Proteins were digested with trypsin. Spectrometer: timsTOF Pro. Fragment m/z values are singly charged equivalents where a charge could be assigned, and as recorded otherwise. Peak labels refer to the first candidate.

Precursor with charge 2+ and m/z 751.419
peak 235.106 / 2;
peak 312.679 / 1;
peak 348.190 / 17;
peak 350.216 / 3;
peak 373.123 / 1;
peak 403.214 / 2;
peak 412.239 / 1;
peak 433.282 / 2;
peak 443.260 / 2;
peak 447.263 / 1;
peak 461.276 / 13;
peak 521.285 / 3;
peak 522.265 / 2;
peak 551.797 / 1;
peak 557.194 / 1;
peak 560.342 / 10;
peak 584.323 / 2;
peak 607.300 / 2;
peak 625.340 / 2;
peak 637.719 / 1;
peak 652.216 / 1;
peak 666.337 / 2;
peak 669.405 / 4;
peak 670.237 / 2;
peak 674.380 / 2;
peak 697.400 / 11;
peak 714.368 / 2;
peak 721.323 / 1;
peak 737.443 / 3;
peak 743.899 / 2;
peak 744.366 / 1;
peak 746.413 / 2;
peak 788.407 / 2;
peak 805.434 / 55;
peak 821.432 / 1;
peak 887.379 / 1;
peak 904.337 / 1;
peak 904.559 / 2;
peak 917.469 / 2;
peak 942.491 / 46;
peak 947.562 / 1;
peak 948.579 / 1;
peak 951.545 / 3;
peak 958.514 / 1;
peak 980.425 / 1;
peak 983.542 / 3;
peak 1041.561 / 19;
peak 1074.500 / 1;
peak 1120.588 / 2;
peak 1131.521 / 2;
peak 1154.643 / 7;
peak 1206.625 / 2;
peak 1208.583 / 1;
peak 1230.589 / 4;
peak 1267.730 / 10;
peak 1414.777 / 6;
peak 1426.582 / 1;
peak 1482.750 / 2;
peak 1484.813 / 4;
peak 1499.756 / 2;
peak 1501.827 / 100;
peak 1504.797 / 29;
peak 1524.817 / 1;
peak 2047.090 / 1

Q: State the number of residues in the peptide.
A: The peptide has 12 residues.

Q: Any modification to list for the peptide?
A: No, nothing to report.

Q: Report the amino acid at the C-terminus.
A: The residue is arginine (R).

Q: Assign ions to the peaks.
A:
- prec, 1501.827
- y6, 805.434
- y7, 942.491
- y8, 1041.561
- b3, 348.190
- b4, 461.276
- b6, 697.400
- y10, 1267.730
- b5, 560.342
- y9, 1154.643
- y11, 1414.777
- a6, 669.405
- y8²⁺, 521.285
- IVH internal, 350.216
- b2, 235.106
- y6²⁺, 403.214
- a4, 433.282
- b4-H2O, 443.260
- y6-NH3, 788.407

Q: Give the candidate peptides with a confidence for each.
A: SFIIVHPSWFIR [0.99]

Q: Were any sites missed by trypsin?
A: Count: 0.

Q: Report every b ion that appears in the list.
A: b2, b3, b4, b5 and b6.

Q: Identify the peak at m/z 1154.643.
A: m/z 1154.643 is y9: the last 9 residues (IVHPSWFIR), charge 1+.